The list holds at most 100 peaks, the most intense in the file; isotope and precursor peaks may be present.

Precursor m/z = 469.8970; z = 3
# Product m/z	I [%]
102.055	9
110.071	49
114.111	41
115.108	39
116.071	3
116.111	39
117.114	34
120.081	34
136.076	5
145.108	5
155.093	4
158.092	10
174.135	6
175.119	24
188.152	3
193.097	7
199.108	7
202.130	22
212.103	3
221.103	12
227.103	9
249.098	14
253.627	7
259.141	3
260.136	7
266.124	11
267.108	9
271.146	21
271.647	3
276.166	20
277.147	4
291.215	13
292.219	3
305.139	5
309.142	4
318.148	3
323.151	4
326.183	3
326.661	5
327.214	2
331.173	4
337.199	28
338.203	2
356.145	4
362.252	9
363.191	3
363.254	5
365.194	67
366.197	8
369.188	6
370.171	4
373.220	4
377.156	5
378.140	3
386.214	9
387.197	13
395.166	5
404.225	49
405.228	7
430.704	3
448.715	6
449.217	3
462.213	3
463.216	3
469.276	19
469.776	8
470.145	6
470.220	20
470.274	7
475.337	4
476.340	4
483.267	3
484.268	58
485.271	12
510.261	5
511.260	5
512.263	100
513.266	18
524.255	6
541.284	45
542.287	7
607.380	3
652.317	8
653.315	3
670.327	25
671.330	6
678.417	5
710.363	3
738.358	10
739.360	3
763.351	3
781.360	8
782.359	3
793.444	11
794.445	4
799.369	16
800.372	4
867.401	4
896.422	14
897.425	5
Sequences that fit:
#1 [+144.1021]-GYFPEEHQTR (near certain)
Modifications: an iTRAQ 4-plex tag on the N-terminus
Formula: C60[13C]3H90N17[15N]O19
Theoretical neutral mass: 1406.6701 Da
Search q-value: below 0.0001
Protein's organism: Mus musculus
Observed mass: 1406.669 Da
Explained peaks: 512.263: b3, 365.194: b2, 484.268: a3, 404.225: y3, 110.071: immonium H, 541.284: y4, 114.111: tag reporter, 116.111: tag reporter, 115.108: tag reporter, 120.081: immonium F, 117.114: tag reporter, 337.199: a2, 670.327: y5, 175.119: y1, 202.130: b1, 271.146: y4 2+, 276.166: y2, 513.266: b3 isotope, 799.369: y6, 249.098: internal EH-H2O, 896.422: y7, 387.197: y3-NH3, 485.271: a3 isotope, 266.124: internal HQ, 738.358: b5, 158.092: y1-NH3, 386.214: y3-H2O, 267.108: internal EH, 227.103: internal PE, 102.055: immonium E, 781.360: y6-H2O, 652.317: y5-H2O, 366.197: b2 isotope, 542.287: y4 isotope, 405.228: y3 isotope, 199.108: internal PE-CO, 671.330: y5 isotope, 448.715: y7 2+, 174.135: a1, 524.255: y4-NH3, 136.076: immonium Y, 377.156: internal EHQ-H2O, 395.166: internal EHQ, 326.661: y5-H2O 2+, 897.425: y7 isotope, 145.108: tag ion, 867.401: b6, 800.372: y6 isotope, 356.145: internal PEE, 710.363: a5, 653.315: y5-H2O isotope, 259.141: y2-NH3, 782.359: y6-H2O isotope, 739.360: b5 isotope, 271.647: y4 2+ isotope, 449.217: y7 2+ isotope, 338.203: a2 isotope

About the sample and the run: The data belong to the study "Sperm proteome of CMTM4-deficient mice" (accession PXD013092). The sample was taken from Mus musculus. Conditions of this sample: material: sperm; itraq mix: Cmtm4 knockout and wild type. Proteolysis: trypsin. The mass spectrometer used for acquisition was Q Exactive.